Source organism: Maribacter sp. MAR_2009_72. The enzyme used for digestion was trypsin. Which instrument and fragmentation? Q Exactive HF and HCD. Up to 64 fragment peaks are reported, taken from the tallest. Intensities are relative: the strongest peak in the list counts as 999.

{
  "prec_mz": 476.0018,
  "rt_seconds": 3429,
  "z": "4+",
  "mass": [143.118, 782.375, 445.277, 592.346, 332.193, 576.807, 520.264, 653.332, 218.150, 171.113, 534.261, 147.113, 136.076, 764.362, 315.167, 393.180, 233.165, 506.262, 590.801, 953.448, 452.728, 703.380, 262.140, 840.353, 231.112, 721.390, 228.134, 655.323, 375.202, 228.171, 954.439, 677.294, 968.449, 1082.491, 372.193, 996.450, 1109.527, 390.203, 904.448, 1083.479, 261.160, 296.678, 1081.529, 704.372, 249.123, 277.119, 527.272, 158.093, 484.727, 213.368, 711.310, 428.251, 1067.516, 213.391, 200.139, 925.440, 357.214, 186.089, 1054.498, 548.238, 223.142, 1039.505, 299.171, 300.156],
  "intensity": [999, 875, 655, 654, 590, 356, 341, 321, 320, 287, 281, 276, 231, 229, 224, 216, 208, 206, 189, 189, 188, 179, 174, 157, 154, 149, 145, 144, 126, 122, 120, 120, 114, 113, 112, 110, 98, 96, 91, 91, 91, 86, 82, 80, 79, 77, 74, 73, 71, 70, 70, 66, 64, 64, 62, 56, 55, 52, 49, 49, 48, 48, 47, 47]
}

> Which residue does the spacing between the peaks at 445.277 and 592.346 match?
The distance between the peaks is 147.069, which fits the residue mass of phenylalanine (F), 147.068.

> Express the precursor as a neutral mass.
It comes to 1899.978 Da, via (m/z − 1.00728) × 4.

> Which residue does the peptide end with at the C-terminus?
Lysine, written K.

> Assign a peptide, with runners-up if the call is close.
VKEFERDYLEFLNAK (99%)

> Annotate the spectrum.
y1 147.113; y2 218.150; y3 332.193; y4 445.277; y4^2 223.142; y5 592.346; y5^2 296.678; y6 721.390; b2 228.171; b3 357.214; b7 904.448; b7^2 452.728; b8 1067.516; b8^2 534.261; b9^2 590.801; b10^2 655.323; y2-18 200.139; y3-17 315.167; y4-17 428.251; y6-18 703.380; LNA internal 299.171; LEF-18 internal 372.193; FLN internal 375.202; LEF internal 390.203; imm. Y 136.076

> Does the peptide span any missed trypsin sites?
2, on the C-terminal side of K2 and R6.

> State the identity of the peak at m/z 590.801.
The peak at m/z 590.801 comes from b9^2, that is, the first 9 residues (VKEFERDYL), charge 2+.